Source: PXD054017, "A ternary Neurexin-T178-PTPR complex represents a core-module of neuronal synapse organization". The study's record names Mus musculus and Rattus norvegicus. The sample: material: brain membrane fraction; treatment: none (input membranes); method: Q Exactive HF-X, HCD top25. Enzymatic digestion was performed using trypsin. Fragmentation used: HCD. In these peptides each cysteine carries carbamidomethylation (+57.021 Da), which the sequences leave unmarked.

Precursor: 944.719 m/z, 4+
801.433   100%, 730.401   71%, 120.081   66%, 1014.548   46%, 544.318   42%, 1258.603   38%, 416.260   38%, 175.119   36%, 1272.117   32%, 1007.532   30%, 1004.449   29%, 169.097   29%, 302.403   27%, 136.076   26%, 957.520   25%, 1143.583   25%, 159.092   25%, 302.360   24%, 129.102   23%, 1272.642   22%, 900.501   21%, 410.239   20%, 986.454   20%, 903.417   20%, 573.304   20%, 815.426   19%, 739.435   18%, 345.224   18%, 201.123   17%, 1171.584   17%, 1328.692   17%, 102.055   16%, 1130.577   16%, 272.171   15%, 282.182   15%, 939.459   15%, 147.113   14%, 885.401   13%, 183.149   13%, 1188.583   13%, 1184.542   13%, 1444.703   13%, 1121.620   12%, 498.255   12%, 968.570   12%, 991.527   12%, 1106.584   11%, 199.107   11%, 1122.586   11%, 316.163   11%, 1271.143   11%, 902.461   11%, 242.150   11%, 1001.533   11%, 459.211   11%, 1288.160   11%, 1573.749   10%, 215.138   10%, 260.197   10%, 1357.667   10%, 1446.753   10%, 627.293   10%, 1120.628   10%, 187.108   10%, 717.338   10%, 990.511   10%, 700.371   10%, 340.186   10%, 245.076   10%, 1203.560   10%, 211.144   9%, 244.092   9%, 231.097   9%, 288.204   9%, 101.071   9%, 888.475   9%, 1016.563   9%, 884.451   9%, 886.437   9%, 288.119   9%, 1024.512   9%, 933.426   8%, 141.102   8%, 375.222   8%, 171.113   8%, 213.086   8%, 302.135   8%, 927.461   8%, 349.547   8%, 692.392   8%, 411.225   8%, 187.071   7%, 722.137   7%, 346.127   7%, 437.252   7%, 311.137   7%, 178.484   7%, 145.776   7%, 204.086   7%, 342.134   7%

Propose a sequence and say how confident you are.
  ADTPIEEFTPTPAFPALQYLESVDEGGVAWQAGLR (0.99)

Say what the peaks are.
801.433: y7; 730.401: y6; 120.081: imm(F); 1014.548: y10; 544.318: y5; 1258.603: y12; 416.260: y4; 175.119: y1; 1004.449: b9; 169.097: PA internal; 136.076: imm(Y); 957.520: y9; 1143.583: y11; 159.092: imm(W); 900.501: y8; 410.239: PALQ internal; 986.454: b9-H2O; 903.417: b8; 573.304: PALQY internal; 345.224: y3; 102.055: imm(E); 282.182: PAL internal; 885.401: b8-H2O; 183.149: PI-CO internal; 1184.542: b11-H2O; 1444.703: y14; 498.255: b5; 199.107: TP internal; 316.163: PAF internal; 242.150: LQ internal; 1573.749: y15; 1357.667: y13; 627.293: b6; 187.108: SV internal; 717.338: PIEEFT internal; 340.186: PIE internal; 245.076: DE internal; 211.144: PI internal; 244.092: EGG internal; 288.204: y2; 101.071: imm(Q); 288.119: b3; 141.102: PA-CO internal; 171.113: VA internal; 302.135: SVD internal; 187.071: b2

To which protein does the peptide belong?
SH3 and multiple ankyrin repeat domains protein 2 (Shank2, Q80Z38, Mus musculus), residues 267 to 301; it is shared, with other genes numbering 1.